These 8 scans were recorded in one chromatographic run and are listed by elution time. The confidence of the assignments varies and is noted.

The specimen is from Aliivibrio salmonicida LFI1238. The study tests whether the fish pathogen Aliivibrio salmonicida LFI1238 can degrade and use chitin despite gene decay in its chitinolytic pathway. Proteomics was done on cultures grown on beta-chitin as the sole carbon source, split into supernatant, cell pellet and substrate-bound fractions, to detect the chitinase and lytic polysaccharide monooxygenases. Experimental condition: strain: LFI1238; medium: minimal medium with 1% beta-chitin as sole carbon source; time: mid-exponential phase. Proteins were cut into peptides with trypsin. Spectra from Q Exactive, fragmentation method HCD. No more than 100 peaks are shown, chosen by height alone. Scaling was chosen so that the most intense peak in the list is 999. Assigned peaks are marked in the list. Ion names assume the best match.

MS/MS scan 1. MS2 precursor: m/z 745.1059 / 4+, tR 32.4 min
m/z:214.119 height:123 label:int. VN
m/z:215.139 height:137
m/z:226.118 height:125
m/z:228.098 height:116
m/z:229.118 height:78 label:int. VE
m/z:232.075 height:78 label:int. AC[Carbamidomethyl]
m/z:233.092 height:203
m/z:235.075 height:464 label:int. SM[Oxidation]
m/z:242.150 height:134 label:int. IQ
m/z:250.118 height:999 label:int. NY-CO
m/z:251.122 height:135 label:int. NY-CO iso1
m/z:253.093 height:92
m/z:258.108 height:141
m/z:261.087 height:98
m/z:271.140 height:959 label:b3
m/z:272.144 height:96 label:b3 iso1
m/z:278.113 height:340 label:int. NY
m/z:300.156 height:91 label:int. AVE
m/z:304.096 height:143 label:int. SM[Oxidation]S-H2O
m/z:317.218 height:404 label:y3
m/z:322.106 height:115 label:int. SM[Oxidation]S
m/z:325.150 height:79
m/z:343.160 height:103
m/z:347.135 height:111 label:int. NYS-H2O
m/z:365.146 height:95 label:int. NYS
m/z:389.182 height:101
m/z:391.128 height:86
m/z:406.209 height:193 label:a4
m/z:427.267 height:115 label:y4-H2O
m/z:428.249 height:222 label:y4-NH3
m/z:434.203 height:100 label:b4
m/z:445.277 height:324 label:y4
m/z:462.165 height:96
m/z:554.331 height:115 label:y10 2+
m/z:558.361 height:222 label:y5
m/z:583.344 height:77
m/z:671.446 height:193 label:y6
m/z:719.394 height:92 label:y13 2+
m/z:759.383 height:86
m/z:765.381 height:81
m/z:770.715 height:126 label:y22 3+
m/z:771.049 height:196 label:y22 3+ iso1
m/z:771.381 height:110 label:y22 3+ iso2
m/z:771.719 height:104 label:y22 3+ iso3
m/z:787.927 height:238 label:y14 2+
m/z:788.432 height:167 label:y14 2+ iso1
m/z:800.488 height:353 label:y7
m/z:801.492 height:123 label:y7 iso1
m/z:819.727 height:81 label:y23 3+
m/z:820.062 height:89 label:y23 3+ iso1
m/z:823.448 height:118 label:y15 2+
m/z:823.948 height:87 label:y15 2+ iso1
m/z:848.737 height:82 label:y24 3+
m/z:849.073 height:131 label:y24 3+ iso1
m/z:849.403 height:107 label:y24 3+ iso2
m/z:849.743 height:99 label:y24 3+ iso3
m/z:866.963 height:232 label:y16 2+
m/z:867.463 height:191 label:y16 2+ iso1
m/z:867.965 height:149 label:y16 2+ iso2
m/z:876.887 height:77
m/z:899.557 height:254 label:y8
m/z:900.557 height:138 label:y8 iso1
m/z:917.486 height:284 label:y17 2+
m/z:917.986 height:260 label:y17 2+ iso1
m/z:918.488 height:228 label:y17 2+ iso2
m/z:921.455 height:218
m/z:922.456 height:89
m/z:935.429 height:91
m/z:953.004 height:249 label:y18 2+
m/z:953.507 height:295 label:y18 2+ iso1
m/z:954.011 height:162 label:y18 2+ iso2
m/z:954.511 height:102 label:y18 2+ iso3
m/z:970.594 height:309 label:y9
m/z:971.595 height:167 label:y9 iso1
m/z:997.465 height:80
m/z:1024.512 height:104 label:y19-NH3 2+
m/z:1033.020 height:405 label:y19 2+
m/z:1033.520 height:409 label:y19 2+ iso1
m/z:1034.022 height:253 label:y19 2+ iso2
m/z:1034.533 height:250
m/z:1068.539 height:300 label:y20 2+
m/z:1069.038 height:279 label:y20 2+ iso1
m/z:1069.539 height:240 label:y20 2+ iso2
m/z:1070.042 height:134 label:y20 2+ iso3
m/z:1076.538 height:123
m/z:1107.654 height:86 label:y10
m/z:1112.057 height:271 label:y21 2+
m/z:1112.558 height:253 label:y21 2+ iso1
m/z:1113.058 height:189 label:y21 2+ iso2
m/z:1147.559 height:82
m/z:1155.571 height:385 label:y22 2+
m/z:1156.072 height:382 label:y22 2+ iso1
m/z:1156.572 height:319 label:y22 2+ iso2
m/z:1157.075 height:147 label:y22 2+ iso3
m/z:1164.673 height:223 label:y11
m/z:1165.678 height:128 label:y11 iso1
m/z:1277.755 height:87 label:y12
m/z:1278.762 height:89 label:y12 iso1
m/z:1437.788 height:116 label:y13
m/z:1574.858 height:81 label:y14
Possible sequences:
#1 GVNYSM[Oxidation]SSAC[Carbamidomethyl]ATSAHC[Carbamidomethyl]IGHAVELIQLGK - 99%
PTMs: oxidation on M6, carbamidomethylation on C10 and carbamidomethylation on C16
Precursor mass error: +1.8 ppm
Share of listed intensity explained: 86%
Protein match: 3-oxoacyl-[acyl-carrier-protein] synthase 1 (fabB, B6EIW2)
Position in protein: 152-179
Protein's organism: Aliivibrio salmonicida
Neutral mass: 2976.394 Da
Order not shown by the fragments: G1-N3, L26-K28

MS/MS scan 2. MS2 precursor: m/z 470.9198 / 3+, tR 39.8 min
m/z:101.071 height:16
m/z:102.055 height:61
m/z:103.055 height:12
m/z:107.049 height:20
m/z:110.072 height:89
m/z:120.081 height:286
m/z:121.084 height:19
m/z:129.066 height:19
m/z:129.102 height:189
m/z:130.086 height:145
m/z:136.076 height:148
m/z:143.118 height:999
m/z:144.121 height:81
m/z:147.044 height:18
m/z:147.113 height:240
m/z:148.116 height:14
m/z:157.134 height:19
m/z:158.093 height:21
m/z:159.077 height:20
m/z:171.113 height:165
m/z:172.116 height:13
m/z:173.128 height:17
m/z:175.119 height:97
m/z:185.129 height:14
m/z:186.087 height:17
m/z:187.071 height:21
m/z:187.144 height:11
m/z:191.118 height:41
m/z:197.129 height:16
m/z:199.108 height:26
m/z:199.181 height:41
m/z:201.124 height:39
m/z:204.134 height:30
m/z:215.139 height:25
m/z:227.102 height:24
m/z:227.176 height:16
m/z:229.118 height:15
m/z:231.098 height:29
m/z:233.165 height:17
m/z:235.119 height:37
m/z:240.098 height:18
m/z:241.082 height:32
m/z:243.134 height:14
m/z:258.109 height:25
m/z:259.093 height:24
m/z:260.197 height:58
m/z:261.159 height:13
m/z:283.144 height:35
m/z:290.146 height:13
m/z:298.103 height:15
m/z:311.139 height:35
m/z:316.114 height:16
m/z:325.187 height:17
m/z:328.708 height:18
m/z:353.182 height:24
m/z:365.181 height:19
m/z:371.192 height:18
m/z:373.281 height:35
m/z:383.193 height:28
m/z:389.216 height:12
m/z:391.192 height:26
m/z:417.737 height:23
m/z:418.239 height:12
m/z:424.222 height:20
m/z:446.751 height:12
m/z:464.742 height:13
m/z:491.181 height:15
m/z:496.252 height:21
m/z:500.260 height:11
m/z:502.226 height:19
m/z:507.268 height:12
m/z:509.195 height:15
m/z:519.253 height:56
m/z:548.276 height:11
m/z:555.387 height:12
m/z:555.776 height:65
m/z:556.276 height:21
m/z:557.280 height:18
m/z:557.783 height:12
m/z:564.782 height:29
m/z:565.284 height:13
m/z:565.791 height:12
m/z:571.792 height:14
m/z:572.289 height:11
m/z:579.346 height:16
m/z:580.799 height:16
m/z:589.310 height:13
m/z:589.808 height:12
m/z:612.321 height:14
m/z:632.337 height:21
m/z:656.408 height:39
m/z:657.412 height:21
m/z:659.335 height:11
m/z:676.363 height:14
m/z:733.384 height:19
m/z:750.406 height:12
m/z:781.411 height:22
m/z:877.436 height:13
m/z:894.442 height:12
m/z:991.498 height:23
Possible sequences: unassigned
Neutral mass: 1409.738 Da

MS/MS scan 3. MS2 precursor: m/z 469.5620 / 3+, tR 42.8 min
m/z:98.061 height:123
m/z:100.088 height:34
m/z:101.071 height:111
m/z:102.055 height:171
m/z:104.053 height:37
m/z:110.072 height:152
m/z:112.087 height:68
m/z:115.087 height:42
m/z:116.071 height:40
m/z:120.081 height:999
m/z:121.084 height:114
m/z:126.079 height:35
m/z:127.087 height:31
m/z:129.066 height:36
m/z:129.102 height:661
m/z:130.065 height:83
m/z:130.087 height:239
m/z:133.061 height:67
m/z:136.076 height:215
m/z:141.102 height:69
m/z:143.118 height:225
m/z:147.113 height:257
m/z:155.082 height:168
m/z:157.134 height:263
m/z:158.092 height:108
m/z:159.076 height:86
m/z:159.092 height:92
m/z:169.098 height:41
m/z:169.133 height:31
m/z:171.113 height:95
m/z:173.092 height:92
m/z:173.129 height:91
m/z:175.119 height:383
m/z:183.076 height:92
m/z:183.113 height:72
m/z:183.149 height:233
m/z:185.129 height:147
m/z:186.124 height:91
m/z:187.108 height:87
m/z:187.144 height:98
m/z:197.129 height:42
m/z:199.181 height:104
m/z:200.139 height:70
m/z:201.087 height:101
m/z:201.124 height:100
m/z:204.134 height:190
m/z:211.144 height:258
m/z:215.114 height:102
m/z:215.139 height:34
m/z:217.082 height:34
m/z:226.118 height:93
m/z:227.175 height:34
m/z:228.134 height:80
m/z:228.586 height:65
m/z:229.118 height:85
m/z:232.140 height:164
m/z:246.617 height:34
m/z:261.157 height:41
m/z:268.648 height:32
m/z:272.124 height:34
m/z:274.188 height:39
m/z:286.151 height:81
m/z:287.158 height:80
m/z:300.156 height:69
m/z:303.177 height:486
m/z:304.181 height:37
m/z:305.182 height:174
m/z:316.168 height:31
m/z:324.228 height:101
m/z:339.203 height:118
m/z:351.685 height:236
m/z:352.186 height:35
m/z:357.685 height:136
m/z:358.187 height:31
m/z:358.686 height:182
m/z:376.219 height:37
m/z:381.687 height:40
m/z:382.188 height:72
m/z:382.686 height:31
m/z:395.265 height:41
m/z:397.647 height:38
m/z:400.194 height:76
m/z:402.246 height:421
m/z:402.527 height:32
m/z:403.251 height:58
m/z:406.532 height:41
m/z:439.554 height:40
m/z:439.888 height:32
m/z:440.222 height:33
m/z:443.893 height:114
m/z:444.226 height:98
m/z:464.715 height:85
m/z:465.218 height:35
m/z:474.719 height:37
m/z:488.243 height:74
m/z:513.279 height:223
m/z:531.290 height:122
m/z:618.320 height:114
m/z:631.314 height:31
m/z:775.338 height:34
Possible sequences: unknown
Neutral mass: 1405.664 Da

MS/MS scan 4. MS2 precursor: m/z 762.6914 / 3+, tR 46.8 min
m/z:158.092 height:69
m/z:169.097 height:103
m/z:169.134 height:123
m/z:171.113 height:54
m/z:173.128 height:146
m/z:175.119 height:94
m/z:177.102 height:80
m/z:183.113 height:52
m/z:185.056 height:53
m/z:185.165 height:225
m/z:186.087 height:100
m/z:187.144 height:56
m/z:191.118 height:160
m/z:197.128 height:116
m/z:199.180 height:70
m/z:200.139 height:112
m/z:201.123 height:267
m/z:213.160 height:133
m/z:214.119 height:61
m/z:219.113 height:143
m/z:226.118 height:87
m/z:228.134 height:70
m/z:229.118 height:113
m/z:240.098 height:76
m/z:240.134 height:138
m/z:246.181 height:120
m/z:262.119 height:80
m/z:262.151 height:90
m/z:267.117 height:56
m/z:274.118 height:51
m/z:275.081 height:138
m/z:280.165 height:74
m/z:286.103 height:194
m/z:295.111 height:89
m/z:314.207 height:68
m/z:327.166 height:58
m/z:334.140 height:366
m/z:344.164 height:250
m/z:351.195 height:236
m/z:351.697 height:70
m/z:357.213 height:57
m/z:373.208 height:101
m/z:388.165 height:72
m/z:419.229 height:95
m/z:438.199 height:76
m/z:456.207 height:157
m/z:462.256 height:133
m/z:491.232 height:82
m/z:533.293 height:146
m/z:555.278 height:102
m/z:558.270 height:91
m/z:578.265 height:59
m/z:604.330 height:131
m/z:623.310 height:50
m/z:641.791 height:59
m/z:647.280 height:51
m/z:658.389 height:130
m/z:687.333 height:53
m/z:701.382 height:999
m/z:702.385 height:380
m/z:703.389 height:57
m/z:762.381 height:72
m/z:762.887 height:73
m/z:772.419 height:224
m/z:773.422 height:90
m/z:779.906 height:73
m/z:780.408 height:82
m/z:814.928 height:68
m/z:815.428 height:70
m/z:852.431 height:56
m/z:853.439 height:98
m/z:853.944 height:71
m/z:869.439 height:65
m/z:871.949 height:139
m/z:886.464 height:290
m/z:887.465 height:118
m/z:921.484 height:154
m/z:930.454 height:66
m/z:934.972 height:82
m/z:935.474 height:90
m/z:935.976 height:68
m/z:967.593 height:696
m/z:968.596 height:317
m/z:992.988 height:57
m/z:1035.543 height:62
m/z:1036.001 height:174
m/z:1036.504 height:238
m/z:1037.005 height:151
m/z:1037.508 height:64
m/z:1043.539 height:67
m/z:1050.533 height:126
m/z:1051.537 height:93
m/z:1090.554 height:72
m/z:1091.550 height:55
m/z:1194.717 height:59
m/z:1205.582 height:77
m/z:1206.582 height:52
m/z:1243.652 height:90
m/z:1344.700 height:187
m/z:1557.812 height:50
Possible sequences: no confident match
Neutral mass: 2285.052 Da
Several fragments fit a peptide of similar m/z: FADIVNANVTSLLDKAENPEK (3+, m/z 763.40): 219.113 is b2 | 334.140 is b3 | 373.208 is y3 | 687.333 is y6 | 815.428 is y7 | 930.454 is y8 | 1043.539 is y9 | 1243.652 is y11 | 1344.700 is y12 | 1557.812 is y14

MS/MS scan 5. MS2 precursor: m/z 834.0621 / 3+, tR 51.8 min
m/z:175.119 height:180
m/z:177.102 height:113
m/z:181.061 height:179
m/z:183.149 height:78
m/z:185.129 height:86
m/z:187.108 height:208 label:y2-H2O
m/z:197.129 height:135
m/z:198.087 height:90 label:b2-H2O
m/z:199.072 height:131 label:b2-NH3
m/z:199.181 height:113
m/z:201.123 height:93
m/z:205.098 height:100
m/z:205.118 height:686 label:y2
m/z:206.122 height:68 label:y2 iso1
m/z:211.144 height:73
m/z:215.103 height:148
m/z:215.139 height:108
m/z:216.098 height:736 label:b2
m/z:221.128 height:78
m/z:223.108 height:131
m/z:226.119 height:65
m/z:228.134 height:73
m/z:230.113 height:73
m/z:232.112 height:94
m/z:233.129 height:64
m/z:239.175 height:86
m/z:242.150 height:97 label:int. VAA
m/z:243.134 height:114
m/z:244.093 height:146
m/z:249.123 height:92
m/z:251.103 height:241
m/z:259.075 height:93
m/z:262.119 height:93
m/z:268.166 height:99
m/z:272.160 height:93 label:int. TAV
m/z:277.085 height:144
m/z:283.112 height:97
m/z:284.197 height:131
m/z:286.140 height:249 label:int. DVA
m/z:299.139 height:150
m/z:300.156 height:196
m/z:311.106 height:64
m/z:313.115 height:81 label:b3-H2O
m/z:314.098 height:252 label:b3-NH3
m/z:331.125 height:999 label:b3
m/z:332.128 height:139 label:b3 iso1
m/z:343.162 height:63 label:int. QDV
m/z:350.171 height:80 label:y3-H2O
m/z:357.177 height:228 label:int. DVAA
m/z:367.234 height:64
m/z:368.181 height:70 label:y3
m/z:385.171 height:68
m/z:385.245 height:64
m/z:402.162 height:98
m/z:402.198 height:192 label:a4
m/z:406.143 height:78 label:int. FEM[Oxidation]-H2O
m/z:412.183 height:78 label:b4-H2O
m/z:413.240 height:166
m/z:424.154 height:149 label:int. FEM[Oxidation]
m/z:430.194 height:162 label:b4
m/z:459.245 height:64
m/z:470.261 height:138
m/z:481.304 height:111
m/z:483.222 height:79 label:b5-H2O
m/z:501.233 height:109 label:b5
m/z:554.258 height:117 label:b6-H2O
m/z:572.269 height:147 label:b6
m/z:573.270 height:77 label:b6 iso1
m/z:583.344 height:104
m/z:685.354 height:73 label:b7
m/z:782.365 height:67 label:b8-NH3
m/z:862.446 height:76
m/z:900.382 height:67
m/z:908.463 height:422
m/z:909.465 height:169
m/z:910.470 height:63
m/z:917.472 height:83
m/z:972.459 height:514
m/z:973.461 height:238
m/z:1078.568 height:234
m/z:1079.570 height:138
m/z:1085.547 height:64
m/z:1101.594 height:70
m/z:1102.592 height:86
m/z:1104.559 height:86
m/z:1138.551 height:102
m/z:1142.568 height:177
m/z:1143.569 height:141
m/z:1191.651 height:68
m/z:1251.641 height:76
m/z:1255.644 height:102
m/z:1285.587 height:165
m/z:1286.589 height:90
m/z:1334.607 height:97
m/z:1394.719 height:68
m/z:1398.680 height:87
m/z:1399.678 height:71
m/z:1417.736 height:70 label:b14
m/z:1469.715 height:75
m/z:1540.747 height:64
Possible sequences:
#1 SQDVAAINTAVHPLEFEM[Oxidation]YYSV - 90%
PTMs: oxidation on M18
Precursor mass error: +0.7 ppm
Share of listed intensity explained: 41%
Protein match: Glutamine synthetase (glnA, B6EGQ9)
Position in protein: 448-469
Protein's organism: Aliivibrio salmonicida
Neutral mass: 2499.164 Da
Order not shown by the fragments: S1-Q2, N8-L14, E15-Y19, S21-V22

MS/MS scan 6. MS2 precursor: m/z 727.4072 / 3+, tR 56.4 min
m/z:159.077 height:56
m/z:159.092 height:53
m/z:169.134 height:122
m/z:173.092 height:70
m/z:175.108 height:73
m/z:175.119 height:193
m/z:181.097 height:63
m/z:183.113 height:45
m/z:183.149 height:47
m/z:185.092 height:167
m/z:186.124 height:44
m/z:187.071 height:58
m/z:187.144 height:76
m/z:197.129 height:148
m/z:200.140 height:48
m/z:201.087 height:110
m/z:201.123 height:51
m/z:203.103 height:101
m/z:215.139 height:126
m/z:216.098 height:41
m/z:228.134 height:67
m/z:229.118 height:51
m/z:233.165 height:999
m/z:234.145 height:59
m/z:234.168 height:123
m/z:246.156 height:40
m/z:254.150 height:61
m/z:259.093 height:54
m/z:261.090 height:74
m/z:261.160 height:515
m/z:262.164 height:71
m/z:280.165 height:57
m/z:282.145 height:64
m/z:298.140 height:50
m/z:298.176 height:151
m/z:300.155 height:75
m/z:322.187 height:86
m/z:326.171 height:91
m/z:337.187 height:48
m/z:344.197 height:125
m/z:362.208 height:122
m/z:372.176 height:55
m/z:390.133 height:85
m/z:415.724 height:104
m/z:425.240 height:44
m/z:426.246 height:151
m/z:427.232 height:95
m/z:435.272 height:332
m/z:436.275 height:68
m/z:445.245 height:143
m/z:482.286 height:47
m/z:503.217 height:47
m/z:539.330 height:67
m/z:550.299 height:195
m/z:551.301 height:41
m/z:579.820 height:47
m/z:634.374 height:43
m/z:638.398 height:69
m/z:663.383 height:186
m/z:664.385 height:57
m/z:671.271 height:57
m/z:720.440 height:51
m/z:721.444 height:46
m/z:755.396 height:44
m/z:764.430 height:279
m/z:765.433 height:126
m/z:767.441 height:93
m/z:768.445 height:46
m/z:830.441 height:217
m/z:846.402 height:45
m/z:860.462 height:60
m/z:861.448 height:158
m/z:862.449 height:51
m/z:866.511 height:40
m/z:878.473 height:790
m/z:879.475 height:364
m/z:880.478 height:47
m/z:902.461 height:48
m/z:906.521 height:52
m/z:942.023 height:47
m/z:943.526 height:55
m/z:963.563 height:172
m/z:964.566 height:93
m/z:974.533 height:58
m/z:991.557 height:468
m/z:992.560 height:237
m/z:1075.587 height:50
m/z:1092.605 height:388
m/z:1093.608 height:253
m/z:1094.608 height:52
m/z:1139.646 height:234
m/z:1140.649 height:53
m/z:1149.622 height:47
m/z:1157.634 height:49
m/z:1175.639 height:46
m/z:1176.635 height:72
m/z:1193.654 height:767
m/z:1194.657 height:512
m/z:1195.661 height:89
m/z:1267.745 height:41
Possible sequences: no peptide assigned
Neutral mass: 2179.200 Da
Several fragments fit a peptide of similar m/z: EAVMEEIIKPVLPAEWLSK (3+, m/z 728.07): 201.087 is b2 | 234.145 is y2 | 300.155 is b3 | 830.441 is y7 | 943.526 is y8 | 1139.646 is y10 | 1267.745 is y11

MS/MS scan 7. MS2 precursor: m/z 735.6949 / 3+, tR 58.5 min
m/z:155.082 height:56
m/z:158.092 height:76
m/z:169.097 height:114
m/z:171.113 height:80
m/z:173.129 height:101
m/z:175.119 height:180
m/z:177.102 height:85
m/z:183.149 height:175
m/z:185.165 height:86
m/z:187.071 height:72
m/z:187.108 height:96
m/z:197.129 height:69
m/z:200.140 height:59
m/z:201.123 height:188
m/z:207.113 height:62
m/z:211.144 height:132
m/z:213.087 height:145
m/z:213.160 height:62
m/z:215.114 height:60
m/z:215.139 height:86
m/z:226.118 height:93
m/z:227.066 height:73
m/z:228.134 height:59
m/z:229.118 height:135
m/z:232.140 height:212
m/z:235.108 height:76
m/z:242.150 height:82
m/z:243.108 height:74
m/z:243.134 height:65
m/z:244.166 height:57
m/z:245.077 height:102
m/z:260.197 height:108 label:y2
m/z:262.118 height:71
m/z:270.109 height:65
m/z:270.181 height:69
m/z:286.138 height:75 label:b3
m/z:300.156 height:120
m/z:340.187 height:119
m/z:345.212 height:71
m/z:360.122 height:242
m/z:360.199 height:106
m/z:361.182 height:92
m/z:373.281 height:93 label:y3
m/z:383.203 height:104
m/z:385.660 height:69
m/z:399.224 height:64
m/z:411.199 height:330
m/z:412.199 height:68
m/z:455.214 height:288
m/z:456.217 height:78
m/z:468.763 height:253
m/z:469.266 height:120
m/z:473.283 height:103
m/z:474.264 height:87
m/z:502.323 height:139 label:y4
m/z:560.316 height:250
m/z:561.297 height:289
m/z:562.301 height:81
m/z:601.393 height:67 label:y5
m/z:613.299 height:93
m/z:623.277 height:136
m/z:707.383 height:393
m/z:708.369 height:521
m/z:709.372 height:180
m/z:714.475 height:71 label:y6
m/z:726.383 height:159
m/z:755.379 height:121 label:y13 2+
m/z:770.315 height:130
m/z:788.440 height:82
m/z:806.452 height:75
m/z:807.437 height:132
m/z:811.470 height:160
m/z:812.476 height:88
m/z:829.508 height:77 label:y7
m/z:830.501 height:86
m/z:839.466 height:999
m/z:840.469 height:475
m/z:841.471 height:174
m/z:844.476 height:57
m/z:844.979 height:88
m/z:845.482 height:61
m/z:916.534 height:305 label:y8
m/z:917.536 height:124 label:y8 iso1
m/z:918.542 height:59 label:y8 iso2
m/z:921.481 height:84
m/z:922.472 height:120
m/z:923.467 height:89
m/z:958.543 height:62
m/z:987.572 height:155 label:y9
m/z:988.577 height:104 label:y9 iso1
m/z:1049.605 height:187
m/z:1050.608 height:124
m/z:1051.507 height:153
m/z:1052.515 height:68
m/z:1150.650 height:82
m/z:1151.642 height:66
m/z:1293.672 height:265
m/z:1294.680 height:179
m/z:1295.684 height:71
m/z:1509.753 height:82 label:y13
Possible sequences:
#1 GDIPAGGGAPDM[Oxidation]YASDLVELLK - 90%
PTMs: oxidation on M12
Precursor mass error: -1.9 ppm
Share of listed intensity explained: 12%
Protein match: Methylenetetrahydrofolate reductase (metF, B6EMP2)
Position in protein: 119-140
Protein's organism: Aliivibrio salmonicida
Neutral mass: 2204.063 Da
Order not shown by the fragments: G1-I3, P4-A9, P10-Y13, L21-K22

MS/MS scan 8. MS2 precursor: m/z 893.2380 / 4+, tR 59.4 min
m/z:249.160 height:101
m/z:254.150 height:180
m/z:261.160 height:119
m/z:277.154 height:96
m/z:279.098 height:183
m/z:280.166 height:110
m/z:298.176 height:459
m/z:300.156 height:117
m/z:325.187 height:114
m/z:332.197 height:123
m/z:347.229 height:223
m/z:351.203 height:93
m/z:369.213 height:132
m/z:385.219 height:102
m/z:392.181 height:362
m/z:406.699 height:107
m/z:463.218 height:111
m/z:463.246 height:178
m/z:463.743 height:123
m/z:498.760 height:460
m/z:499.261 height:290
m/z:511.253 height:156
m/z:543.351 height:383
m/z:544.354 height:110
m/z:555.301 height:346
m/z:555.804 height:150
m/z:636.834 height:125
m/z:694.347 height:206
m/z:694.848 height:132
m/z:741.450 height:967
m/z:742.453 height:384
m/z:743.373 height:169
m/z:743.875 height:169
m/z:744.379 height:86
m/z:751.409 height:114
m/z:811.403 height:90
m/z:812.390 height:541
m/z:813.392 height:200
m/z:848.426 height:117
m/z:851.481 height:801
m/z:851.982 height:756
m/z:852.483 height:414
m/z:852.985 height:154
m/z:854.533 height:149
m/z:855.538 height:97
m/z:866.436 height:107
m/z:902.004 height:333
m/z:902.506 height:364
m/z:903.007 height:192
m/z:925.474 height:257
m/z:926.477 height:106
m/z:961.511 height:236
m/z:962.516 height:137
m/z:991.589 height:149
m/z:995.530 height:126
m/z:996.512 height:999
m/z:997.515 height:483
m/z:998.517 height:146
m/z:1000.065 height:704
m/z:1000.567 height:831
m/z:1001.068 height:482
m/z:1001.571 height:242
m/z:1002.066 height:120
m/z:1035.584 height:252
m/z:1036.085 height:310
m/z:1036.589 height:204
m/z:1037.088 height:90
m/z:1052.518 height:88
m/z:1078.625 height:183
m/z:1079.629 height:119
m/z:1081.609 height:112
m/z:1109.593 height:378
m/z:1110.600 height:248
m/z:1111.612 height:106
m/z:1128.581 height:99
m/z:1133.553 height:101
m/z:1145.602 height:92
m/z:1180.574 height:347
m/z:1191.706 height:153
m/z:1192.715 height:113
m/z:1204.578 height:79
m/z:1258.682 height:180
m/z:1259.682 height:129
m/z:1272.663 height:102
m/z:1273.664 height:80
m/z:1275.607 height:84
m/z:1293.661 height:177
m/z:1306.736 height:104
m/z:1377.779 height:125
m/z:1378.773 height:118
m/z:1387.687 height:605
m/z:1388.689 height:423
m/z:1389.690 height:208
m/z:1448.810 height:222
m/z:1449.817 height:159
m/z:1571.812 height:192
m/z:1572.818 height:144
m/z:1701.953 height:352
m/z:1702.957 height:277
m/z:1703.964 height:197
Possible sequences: not identified
Neutral mass: 3568.923 Da